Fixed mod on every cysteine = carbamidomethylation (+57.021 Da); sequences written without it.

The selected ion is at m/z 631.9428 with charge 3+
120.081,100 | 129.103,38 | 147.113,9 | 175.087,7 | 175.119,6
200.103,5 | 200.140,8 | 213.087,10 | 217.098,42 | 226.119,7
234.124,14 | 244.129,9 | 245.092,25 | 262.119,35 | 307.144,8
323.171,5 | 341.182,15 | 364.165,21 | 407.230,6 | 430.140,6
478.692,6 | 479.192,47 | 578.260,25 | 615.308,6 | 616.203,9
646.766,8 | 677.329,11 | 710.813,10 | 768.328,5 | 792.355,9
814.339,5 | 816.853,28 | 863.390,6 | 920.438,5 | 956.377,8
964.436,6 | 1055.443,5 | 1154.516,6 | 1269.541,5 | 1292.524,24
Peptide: FNPDKPGCDADVVN[Deamidated]GCK
P(correct): 0.99
Modified residues: deamidation on N14
Precursor error: +1.7 ppm
Backbone bonds with an ion: 12 of 16
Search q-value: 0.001
Order taken from the database: F1-N2, P6-D9
Fragment matches:
- y1, 147.113
- y2, 307.144
- y3, 364.165
- y4, 479.192
- y5, 578.260
- y6, 677.329
- y7, 792.355
- y8, 863.390
- y12, 1292.524
- y12(2+), 646.766
- y13(2+), 710.813
- y14(2+), 768.328
- y15(2+), 816.853
- b2, 262.119
- y1-18, 129.103
- b2-17, 245.092
- a2, 234.124
- internal-PD, 213.087
- internal-DK, 244.129
- internal-PDK, 341.182
- internal-PGCD, 430.140
- internal-PGCDAD, 616.203
- immonium F, 120.081

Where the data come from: Taxonomy: Actinia fragacea. The digestion used trypsin. The mass spectrometer used was Q Exactive HF, with HCD as the fragmentation method.